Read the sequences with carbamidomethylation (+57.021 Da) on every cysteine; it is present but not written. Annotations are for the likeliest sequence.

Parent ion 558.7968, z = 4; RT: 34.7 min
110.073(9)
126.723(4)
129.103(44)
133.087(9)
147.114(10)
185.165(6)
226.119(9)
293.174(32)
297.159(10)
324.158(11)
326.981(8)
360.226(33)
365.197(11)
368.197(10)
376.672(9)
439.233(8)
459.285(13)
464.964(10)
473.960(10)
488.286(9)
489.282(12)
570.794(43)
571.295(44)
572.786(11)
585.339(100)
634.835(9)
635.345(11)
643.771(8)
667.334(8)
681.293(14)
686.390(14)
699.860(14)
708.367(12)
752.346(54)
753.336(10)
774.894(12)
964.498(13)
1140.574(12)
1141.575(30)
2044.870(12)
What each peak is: 147.11: y1, 360.23: y4, 488.29: y5, 585.34: y6, 293.17: y6++, 686.39: y7, 1140.57: y11, 570.79: y11++, 634.84: y12++, 365.20: b3, 681.29: b6, 752.35: b7, 376.67: b7++, 964.50: b9, 708.37: b13++, 129.10: y1-H2O, 635.35: b12-NH3++, 699.86: b13-NH3++, 226.12: PQ internal, 297.16: PQA internal, 324.16: PPE internal, 368.20: PQAA internal, 439.23: PQAAA internal, 110.07: immonium H, 571.30: y11++ M+1
Peptide: INHSNN(deam)AIVKPPEMTPQAAAK, 45%; or INHSN(deam)NAIVKPPEMTPQAAAK, 45%; or IN(deam)HSNNAIVKPPEMTPQAAAK, 5%
Protein match: Splicing regulatory glutamine/lysine-rich protein 1 (SREK1, Q8WXA9)
Position in protein: 137-157
Species: Homo sapiens

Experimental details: Species sampled: Homo sapiens. Cleaved with trypsin. Peptides were fragmented with HCD.